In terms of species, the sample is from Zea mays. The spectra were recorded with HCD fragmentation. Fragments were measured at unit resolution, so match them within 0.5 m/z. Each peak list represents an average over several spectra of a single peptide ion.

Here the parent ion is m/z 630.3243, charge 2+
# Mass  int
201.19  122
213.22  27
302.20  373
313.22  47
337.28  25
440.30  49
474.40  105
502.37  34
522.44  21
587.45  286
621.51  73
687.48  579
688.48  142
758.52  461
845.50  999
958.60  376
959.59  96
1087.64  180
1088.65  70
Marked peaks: 687.48 [y6] | 758.52 [y7 +A] | 845.50 [y8 +S] | 958.60 [y9 +L] | 1087.64 [y10 +E] | 302.20 [b3 +TAE] | 502.37 [b5 +LS] | 474.40 [a5] | 621.51 [p-H2O(2+)] | 688.48 [y6 isotope] | 959.59 [y9 isotope] | 1088.65 [y10 isotope]
ID: TAELSAGVQMPR
Match probability: 90%
Chemical formula: C52H90N16O18S
Theoretical neutral mass: 1258.6340 Da
Intensity explained: 86%